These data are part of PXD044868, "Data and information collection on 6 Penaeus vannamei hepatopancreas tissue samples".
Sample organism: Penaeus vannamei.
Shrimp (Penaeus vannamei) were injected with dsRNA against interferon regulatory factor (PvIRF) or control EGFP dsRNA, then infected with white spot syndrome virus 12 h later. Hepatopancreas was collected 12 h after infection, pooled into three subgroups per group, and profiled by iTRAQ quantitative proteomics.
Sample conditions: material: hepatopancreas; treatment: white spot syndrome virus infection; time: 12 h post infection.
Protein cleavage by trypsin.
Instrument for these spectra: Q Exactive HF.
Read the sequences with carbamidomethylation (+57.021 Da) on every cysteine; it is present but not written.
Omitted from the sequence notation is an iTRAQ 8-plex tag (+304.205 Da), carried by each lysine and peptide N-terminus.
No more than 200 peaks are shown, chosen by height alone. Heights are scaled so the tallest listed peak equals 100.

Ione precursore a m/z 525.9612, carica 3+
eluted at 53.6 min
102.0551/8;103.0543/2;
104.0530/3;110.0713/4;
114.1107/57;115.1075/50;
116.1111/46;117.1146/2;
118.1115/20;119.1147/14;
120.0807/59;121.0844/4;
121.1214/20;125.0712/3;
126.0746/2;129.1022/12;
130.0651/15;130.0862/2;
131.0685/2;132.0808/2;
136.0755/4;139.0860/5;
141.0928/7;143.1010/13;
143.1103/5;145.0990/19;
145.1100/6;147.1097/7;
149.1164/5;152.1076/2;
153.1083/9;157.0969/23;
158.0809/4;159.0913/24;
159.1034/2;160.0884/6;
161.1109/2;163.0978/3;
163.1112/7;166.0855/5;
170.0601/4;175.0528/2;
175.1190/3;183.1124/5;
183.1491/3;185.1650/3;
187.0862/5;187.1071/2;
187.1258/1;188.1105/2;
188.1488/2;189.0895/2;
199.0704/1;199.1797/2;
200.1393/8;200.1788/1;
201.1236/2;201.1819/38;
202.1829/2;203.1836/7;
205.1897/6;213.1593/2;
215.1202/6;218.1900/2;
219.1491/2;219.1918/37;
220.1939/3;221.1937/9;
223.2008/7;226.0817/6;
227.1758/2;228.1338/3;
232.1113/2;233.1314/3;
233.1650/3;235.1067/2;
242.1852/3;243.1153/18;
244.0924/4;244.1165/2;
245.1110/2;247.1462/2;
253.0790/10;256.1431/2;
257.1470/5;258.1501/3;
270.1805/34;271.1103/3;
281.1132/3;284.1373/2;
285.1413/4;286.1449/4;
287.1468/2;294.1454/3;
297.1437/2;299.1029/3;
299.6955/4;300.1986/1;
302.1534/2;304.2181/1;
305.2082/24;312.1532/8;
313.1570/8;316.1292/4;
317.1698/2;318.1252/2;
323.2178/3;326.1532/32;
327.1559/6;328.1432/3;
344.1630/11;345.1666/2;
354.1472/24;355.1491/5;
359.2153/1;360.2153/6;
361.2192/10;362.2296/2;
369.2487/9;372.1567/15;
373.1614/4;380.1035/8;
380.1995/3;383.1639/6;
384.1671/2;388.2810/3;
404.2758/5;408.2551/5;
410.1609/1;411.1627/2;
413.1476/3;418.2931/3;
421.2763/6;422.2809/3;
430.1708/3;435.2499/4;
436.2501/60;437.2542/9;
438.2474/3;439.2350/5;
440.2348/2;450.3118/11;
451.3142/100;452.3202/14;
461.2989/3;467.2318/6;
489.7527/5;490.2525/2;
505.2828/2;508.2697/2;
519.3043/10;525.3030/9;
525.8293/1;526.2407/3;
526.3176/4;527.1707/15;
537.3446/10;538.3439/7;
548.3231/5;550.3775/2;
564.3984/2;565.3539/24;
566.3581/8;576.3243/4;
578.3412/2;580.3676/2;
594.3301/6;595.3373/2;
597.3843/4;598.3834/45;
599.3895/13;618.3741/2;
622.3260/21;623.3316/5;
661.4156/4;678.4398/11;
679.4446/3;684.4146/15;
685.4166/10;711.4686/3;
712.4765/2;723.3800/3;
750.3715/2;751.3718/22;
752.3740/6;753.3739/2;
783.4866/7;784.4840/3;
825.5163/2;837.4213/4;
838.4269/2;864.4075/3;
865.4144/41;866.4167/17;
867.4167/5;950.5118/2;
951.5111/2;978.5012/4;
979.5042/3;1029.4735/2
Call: MWENLFK
P(correct): 0.99
Modified residues: only the fixed ones
Precursor error: -7.8 ppm
Explained intensity: 40%
Bonds covered: 6 of 6
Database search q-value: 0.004
Protein: Glucosamine-6-phosphate isomerase (C7M84_002318, A0A423TR93)
Specificity: one end was not made by the enzyme
Residues the ladder does not order: none
Matched peaks: 451.3142 y1 +K | 598.3834 y2 +F | 299.6955 y2^2 | 711.4686 y3 +L | 825.5163 y4 +N | 436.2501 b1 +M | 622.3260 b2 +W | 751.3718 b3 +E | 865.4144 b4 +N | 978.5012 b5 +L | 408.2551 a1 | 594.3301 a2 | 723.3800 a3 | 837.4213 a4 | 430.1708 internal WEN | 102.0551 Imm-E | 104.0530 Imm-M | 159.0913 Imm-W | 114.1107 reporter | 115.1075 reporter | 116.1111 reporter | 117.1146 reporter | 118.1115 reporter | 119.1147 reporter | 121.1214 reporter | 300.1986 y2^2 iso1 | 437.2542 b1 iso1 | 452.3202 y1 iso1 | 595.3373 a2 iso1 | 599.3895 y2 iso1 | 623.3316 b2 iso1 | 712.4765 y3 iso1 | 752.3740 b3 iso1 | 753.3739 b3 iso2 | 838.4269 a4 iso1 | 866.4167 b4 iso1 | 867.4167 b4 iso2 | 979.5042 b5 iso1